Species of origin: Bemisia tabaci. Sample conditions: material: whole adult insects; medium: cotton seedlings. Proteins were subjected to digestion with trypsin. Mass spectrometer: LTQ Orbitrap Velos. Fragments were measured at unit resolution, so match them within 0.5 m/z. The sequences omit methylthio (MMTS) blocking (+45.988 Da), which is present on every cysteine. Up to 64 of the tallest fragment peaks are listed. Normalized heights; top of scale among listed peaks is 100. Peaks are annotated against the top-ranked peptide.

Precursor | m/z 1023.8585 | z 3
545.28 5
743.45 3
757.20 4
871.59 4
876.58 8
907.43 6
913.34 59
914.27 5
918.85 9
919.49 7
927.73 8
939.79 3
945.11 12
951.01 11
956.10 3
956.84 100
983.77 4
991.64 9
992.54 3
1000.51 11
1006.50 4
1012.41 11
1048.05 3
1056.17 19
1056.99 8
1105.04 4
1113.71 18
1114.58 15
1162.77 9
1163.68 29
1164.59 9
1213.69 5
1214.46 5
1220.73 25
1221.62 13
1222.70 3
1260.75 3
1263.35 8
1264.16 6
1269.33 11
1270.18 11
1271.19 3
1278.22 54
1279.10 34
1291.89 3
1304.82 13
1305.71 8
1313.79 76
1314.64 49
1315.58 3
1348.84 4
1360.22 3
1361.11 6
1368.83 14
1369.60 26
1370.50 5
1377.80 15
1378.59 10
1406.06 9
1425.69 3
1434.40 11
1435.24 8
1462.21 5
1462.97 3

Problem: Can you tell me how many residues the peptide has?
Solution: Length: 27 residues.

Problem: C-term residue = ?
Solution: Lysine, i.e. K.

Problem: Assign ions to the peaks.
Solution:
* 545.28 = y5
* 743.45 = y7 +VV
* 1012.41 = y9 +LR
* 757.20 = y13^2
* 927.73 = y16^2 +IVE
* 991.64 = y17^2 +K
* 1056.17 = y18^2 +E
* 1113.71 = y19^2 +D
* 1220.73 = y21^2 +DV
* 1278.22 = y22^2 +D
* 1313.79 = y23^2 +A
* 1377.80 = y24^2 +Q
* 1434.40 = y25^2 +L
* 956.84 = y25^3
* 1000.51 = y26^3 +M
* 1213.69 = b21^2
* 1263.35 = b22^2 +V
* 1291.89 = b23^2 +G
* 1348.84 = b24^2 +N
* 1406.06 = b25^2 +N
* 1462.21 = b26^2 +L
* 1269.33 = y22-18^2
* 1304.82 = y23-18^2
* 1368.83 = y24-18^2

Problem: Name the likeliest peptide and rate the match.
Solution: AMLQADDVDEKIVELEEELRVVGNNLK
ID confidence: secure, 99%
Other candidates: none

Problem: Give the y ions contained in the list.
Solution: y5, y7, y9, y13, y16, y17, y18, y19, y21, y22, y23, y24, y25 and y26.

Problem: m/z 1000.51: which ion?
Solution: Assignment for m/z 1000.51: y26^3, i.e. the last 26 residues (MLQADDVDEKIVELEEELRVVGNNLK), charge 3+.

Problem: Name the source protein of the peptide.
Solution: Tropomyosin (BEMITA_LOCUS3840, A0A9P0CE00), residues 179 to 205.